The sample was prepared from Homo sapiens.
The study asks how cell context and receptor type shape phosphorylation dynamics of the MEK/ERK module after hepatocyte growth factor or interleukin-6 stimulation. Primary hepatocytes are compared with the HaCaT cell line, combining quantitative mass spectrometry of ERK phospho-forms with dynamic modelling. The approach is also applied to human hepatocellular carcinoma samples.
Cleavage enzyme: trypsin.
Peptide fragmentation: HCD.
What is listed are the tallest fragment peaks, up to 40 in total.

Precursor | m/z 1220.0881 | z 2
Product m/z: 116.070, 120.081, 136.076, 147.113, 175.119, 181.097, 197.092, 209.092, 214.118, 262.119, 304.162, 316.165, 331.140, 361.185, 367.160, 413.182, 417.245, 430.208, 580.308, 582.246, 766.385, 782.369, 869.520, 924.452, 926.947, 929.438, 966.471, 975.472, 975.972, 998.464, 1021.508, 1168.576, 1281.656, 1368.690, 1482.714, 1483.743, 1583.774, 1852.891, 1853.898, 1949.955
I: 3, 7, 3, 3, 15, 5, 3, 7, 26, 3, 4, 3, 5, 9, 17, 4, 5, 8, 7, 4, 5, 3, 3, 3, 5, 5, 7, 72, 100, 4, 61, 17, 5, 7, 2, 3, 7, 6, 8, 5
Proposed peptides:
- [+42.0106]-VNFSPPGDTNSLFPGTWYLER [99%]
Modifications: acetylation on the N-terminus | Molecular formula: C113H159N27O34 | Calculated monoisotopic mass: 2438.1543 Da | Error: +3.0 ppm | Source protein: Hydroxymethylglutaryl-CoA synthase, mitochondrial (HMGCS2, P54868) | Position in protein: 474-494 | Protein's organism: Homo sapiens | Measured neutral mass: 2438.162 Da | Residues whose order the peaks leave open: V1-S4, P6-D8, G15-T16
Annotation: 120.081 immonium F | 136.076 immonium Y | 175.119 y1 | 262.119 internal NF | 304.162 y2 | 367.160 internal PPGD | 417.245 y3 | 580.308 y4 | 582.246 internal PPGDTN | 766.385 y5 | 924.452 y7 | 926.947 y16²⁺ | 966.471 y17-H2O²⁺ | 975.472 y17²⁺ | 975.972 y17²⁺ iso1 | 1021.508 y8 | 1168.576 y9 | 1281.656 y10 | 1368.690 y11 | 1482.714 y12 | 1583.774 y13 | 1852.891 y16 | 1853.898 y16 iso1 | 1949.955 y17